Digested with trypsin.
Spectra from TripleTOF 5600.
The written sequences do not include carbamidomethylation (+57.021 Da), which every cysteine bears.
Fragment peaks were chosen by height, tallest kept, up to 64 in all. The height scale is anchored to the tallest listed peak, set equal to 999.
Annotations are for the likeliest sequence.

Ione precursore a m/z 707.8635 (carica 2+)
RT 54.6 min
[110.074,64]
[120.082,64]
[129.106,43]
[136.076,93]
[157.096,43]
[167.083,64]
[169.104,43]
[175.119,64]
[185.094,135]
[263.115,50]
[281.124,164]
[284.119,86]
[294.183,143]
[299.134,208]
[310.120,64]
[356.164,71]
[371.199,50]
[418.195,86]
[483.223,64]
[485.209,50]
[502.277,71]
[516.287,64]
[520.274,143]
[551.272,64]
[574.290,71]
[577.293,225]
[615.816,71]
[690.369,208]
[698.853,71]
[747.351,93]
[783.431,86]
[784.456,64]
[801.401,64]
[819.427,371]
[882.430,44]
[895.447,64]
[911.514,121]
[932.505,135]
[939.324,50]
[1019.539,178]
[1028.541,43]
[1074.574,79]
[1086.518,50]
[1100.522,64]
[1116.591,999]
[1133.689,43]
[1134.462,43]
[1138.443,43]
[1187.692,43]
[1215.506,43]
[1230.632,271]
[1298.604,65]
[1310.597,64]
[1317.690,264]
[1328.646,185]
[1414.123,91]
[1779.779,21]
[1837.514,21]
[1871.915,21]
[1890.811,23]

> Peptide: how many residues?
13 residues in total.

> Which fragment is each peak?
y(2) (294.18), y(4) (520.27), y(5) (577.29), y(6) (690.37), y(7) (819.43), y(8) (932.51), y(9) (1019.54), y(10) (1116.59), y(11) (1230.63), y(11)++ (615.82), y(12) (1317.69), b(2) (185.09), b(3) (299.13), b(5) (483.22), b(9) (895.45), y(7)-H2O (801.40), b(2)-H2O (167.08), b(3)-H2O (281.12), a(2) (157.10), p-H2O++ (698.85), imm. F (120.08)

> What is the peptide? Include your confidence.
{"PSNPSIELGPEFK": 0.99}

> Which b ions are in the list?
b2, b3, b5 and b9.

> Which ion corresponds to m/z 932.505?
Assignment for m/z 932.505: y(8), i.e. the last 8 residues (IELGPEFK), charge 1+.